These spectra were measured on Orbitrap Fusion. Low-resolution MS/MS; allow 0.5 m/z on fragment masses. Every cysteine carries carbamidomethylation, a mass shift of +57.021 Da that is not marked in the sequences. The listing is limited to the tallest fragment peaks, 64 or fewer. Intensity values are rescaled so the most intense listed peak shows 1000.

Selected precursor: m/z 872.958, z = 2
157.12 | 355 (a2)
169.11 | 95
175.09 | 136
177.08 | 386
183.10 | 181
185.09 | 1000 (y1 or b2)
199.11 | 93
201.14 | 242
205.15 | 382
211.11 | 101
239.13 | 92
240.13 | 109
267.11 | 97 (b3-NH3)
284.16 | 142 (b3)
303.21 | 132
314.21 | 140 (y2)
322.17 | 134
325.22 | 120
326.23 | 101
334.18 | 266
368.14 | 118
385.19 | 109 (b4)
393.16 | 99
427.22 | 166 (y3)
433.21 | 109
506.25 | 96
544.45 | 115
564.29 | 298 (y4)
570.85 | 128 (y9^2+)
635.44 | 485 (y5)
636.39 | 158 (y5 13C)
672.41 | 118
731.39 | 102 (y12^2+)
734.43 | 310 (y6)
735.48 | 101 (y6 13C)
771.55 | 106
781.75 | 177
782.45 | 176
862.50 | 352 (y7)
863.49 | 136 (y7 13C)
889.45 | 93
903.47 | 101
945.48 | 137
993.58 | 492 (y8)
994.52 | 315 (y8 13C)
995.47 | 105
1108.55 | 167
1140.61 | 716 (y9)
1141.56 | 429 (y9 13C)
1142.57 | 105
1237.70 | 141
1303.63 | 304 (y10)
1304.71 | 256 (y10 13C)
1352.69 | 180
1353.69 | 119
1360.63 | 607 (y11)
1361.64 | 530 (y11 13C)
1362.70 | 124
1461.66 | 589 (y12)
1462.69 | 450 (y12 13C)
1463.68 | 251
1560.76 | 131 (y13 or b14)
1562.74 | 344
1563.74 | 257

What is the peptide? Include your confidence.
ALVTGYFMQVAHLER[+10.0083]
Confidence in the match: secure

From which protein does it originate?
ATP-dependent RNA helicase DHX15 (DHX15, O43143), residues 692 to 706.